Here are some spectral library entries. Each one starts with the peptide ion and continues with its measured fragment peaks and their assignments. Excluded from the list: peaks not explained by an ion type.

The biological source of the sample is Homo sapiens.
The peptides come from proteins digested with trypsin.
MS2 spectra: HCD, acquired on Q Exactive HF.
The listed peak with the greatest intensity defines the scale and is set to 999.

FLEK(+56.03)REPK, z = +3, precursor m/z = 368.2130
84.045=34 <immonium E-18>
84.082=202 <immonium K-17>
86.097=740 <immonium L/I>
101.108=12 <immonium K>
102.055=17 <immonium E>
120.081=999 <immonium F>
129.103=527 <y1-18>
130.087=18 <y1-17>
147.113=49 <y1>
215.139=298 <int. LE-28>
226.155=48 <y2-18>
233.165=162 <a2>
243.135=17 <int. LE>
244.166=222 <y2>
261.161=20 <b2>
355.199=14 <y3-18>
356.707=18 <b5-18^2>
357.220=72 <y5^2>
412.734=101 <y6-18^2>
421.738=198 <y6^2>
469.777=12 <y7-17^2>
478.283=370 <y7^2>
529.307=27 <y4>
599.313=78 <int. EK(+56.03)RE>
695.419=13 <y5-18>
713.421=70 <y5>
842.479=32 <y6>
Probability correct: 90%

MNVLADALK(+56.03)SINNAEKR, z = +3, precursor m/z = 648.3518
157.134=56 <int. LA-28>
175.120=148 <y1>
185.129=49 <int. LA>
185.165=100 <int. VL-28>
186.124=126 <int. NV-28>
187.072=58 <int. AD>
213.161=70 <int. VL>
214.119=88 <int. NV>
218.096=56 <a2>
229.065=151 <b2-17>
246.091=999 <b2>
258.108=143 <int. ADA>
272.162=28 <int. K(+56.03)S>
298.213=48 <int. LK(+56.03)>
303.215=165 <y2>
317.168=19 <a3>
327.203=47 <int. NVL>
328.133=39 <b3-17>
345.160=298 <b3>
366.192=20 <y6^2>
369.251=77 <int. ALK(+56.03)>
371.192=168 <int. LADA>
399.227=19 <int. VLAD>
432.258=49 <y3>
456.283=54 <int. ALK(+56.03)S>
484.276=84 <int. DALK(+56.03)>
503.294=51 <y4>
549.800=27 <y9-17^2>
558.313=140 <y9^2>
614.854=95 <y10^2>
617.340=103 <y5>
641.867=22 <y11-17^2>
650.372=138 <y11^2>
699.380=25 <y12-17^2>
707.888=182 <y12^2>
714.356=48 <y6-17>
731.381=319 <y6>
734.404=18 <y13-18^2>
734.899=34 <y13-17^2>
735.396=35 <y13-17^2 M+1>
743.407=443 <y13^2>
790.945=49 <y14-18^2>
799.950=405 <y14^2>
844.466=240 <y7>
849.483=164 <y15^2>
906.505=63 <y16^2>
907.003=83 <y16^2 M+1>
913.486=28 <y8-18>
914.472=114 <y8-17>
931.498=919 <y8>
1097.614=23 <y9-18>
1098.594=50 <y9-17>
1115.620=459 <y9>
1228.702=127 <y10>
1299.744=64 <y11>
1414.781=72 <y12>
1485.800=73 <y13>
Probability correct: 90%